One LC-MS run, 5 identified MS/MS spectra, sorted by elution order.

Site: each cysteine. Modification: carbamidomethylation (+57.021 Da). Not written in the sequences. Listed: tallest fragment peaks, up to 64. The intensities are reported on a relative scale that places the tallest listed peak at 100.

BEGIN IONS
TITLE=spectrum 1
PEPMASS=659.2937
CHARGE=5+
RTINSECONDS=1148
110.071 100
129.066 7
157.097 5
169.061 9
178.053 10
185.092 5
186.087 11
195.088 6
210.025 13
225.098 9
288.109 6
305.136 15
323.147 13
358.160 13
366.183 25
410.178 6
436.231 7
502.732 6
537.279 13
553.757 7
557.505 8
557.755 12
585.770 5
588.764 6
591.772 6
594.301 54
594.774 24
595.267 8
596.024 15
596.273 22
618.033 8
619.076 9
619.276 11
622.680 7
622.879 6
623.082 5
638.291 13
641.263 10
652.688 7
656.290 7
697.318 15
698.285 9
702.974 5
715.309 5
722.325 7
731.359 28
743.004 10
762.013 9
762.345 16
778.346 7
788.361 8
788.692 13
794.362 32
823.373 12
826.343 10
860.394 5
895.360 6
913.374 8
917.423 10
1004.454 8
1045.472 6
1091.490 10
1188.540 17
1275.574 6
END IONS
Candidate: GQHSSGSGQSPGHGQRGSGSGQSPSSGQHGTGFGR 90%
Peak annotations: 436.231 (y(4)) | 537.279 (y(5)) | 594.301 (y(6)) | 731.359 (y(7)) | 366.183 (y(7)^2+) | 186.087 (b(2)) | 323.147 (b(3)) | 410.178 (b(4)) | 641.263 (b(7)) | 698.285 (b(8)) | 826.343 (b(9)) | 913.374 (b(10)) | 585.770 (y(12)-NH3^2+) | 169.061 (b(2)-NH3) | 305.136 (b(3)-H2O) | 895.360 (b(10)-H2O) | 157.097 (internal-SP-CO) | 185.092 (internal-SP) | 195.088 (internal-GH) | 225.098 (internal-HS) | 110.071 (Imm-H)

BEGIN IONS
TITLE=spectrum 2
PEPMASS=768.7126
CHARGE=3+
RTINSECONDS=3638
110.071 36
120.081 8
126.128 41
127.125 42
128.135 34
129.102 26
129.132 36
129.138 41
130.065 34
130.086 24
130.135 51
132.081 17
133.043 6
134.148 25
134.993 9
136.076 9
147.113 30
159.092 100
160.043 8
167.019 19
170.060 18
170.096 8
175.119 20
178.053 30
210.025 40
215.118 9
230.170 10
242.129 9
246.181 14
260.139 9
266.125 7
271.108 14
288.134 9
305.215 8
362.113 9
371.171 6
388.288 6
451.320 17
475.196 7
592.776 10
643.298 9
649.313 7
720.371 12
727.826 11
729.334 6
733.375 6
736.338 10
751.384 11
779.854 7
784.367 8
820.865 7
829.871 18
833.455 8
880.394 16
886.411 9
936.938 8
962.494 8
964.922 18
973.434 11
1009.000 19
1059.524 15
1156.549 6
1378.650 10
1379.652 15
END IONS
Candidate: WTTEQQQRFHEICSNLVK 90%
Peak annotations: 147.113 (y(1)) | 246.181 (y(2)) | 720.371 (y(6)) | 833.455 (y(7)) | 962.494 (y(8)) | 1009.000 (y(16)^2+) | 1059.524 (y(17)^2+) | 288.134 (b(2)) | 736.338 (b(11)^2+) | 973.434 (b(15)^2+) | 129.102 (y(1)-H2O) | 130.086 (y(1)-NH3) | 371.171 (b(3)-H2O) | 727.826 (b(11)-NH3^2+) | 784.367 (b(12)-NH3^2+) | 964.922 (b(15)-NH3^2+) | 260.139 (a(2)) | 362.113 (internal-CSN) | 475.196 (internal-ICSN) | 110.071 (Imm-H) | 120.081 (Imm-F) | 133.043 (Imm-C(cam)) | 159.092 (Imm-W)

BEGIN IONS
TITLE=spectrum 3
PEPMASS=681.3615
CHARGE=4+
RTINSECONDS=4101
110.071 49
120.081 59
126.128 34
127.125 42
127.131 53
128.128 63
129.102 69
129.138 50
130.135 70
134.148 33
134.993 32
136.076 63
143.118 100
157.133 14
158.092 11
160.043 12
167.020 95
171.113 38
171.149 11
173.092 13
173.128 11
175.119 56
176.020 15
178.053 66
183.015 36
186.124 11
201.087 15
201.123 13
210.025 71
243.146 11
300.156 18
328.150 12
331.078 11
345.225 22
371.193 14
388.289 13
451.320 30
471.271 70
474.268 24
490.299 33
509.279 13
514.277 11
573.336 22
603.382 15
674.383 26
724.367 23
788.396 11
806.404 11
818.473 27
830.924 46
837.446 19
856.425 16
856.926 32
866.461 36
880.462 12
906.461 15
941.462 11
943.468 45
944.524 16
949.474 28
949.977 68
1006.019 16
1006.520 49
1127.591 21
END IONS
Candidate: GIEAVGGKLSVTATRENMAYTVEGIR 90%
Peak annotations: 175.119 (y(1)) | 345.225 (y(3)) | 474.268 (y(4)) | 573.336 (y(5)) | 674.383 (y(6)) | 837.446 (y(7)) | 856.425 (y(15)^2+) | 949.474 (y(17)^2+) | 1006.019 (y(18)^2+) | 171.113 (b(2)) | 300.156 (b(3)) | 371.193 (b(4)) | 158.092 (y(1)-NH3) | 143.118 (a(2)) | 243.146 (internal-GGK) | 136.076 (Imm-Y) | 856.926 (y(15)^2+ M+1)

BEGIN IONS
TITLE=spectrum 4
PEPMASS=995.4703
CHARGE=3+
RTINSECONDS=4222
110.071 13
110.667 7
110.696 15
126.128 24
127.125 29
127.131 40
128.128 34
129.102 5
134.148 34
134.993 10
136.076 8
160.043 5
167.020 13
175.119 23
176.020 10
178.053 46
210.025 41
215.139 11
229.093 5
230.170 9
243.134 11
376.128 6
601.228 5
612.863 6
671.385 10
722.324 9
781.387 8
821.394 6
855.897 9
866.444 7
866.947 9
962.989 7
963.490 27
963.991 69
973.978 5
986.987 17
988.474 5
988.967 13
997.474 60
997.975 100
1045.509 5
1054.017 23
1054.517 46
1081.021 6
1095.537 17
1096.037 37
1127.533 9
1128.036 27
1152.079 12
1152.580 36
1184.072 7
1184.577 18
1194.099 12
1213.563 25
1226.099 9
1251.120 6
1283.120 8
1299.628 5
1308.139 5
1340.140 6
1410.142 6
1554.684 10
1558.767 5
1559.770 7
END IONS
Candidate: LENNM[+15.9949]LM[+15.9949]LPSVRPEDAGTYVCTATNR 90%
Peak annotations: 175.119 (y(1)) | 722.324 (y(6)) | 821.394 (y(7)) | 1213.563 (y(11)) | 1554.684 (y(14)) | 855.897 (y(15)^2+) | 997.474 (y(18)^2+) | 1054.017 (y(19)^2+) | 1127.533 (y(20)^2+) | 1184.072 (y(21)^2+) | 243.134 (b(2)) | 988.474 (y(18)-H2O^2+) | 988.967 (y(18)-NH3^2+) | 1045.509 (y(19)-NH3^2+) | 1095.537 (y(20)-CH4SO^2+) | 1152.079 (y(21)-CH4SO^2+) | 601.228 (b(5)-NH3) | 215.139 (a(2)) | 376.128 (internal-NNM[+15.9949]) | 136.076 (Imm-Y) | 997.975 (y(18)^2+ M+1) | 1054.517 (y(19)^2+ M+1) | 1096.037 (y(20)-CH4SO^2+ M+1) | 1184.577 (y(21)^2+ M+1)

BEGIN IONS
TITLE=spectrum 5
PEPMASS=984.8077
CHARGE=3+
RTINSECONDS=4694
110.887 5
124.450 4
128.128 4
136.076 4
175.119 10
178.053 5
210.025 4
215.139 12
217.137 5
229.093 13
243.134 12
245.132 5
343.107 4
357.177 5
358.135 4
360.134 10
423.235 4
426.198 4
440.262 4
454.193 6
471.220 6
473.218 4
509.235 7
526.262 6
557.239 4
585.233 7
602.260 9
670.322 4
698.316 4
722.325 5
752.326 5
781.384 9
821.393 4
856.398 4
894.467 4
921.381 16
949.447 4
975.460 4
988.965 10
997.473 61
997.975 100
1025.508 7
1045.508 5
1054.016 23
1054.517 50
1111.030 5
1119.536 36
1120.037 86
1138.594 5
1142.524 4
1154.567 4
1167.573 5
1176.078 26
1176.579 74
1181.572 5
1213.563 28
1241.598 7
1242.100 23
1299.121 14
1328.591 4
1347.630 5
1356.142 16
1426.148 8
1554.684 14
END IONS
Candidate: LENNMLMLPSVRPEDAGTYVCTATNR 99%
Peak annotations: 175.119 (y(1)) | 722.325 (y(6)) | 821.393 (y(7)) | 1142.524 (y(10)) | 1213.563 (y(11)) | 1328.591 (y(12)) | 1554.684 (y(14)) | 997.473 (y(18)^2+) | 1054.016 (y(19)^2+) | 1119.536 (y(20)^2+) | 1176.078 (y(21)^2+) | 1241.598 (y(22)^2+) | 243.134 (b(2)) | 357.177 (b(3)) | 471.220 (b(4)) | 602.260 (b(5)) | 988.965 (y(18)-NH3^2+) | 1045.508 (y(19)-NH3^2+) | 1111.030 (y(20)-NH3^2+) | 1167.573 (y(21)-NH3^2+) | 454.193 (b(4)-NH3) | 585.233 (b(5)-NH3) | 698.316 (b(6)-NH3) | 215.139 (a(2)) | 358.135 (internal-ENN) | 360.134 (internal-NNM) | 440.262 (internal-PSVR) | 473.218 (internal-NNML) | 136.076 (Imm-Y) | 997.975 (y(18)^2+ M+1) | 1054.517 (y(19)^2+ M+1) | 1120.037 (y(20)^2+ M+1)

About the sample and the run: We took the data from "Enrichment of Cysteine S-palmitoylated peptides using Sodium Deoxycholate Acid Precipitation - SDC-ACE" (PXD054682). Species in the dataset: Acyrthosiphon pisum and Mus musculus. Sample conditions: material: tissue membrane protein fraction (pooled TMT mix of six tissues); tmt channels: kidney, heart, brain, liver, brown adipose tissue, white adipose tissue (2 replicates each), tissue mixture; extract: SDC-ACE enriched de-palmitoylated peptides; method: TMTpro labelling, high pH RP fractionation, Orbitrap Exploris 480, HCD; fraction: high pH fraction 01. Proteins were proteolysed with trypsin. Fragmentation was carried out by HCD.